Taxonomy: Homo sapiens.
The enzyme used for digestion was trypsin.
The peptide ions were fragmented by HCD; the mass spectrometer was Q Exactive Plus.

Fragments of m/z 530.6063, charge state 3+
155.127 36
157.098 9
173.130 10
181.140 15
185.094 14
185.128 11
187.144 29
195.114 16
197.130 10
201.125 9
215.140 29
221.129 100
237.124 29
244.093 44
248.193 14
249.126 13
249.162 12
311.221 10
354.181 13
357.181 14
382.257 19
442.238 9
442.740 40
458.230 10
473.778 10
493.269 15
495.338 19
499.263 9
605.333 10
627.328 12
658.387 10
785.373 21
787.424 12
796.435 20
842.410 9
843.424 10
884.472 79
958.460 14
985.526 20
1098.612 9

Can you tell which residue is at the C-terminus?
R (arginine).

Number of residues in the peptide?
13 amino acid residues.

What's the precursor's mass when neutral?
First m/z − 1.00728, then × 3: 1588.797 Da.

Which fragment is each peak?
y1+: 181.14
y5+: 658.39
y6+: 787.42
y7+: 884.47
y7++: 442.74
y8+: 985.53
y8++: 493.27
y9+: 1098.61
b2+: 249.13
y10-NH3++: 605.33
a2+: 221.13
LT-CO internal: 187.14
LT-H2O internal: 197.13
LT internal: 215.14
DQ internal: 244.09
DQL internal: 357.18
DQLT internal: 458.23

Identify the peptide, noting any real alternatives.
TFDQLTPEESK[Label:2H(4)]ER[Label:13C(6)]
Estimated probability: 0.99
Other possibilities: -

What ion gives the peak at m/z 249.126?
Assignment for m/z 249.126: b2+, i.e. the first 2 residues (TF), charge 1+.

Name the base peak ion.
It is a2+ at m/z 221.129: the first 2 residues (TF), charge 1+, minus CO.

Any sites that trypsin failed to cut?
None.

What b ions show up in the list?
b2.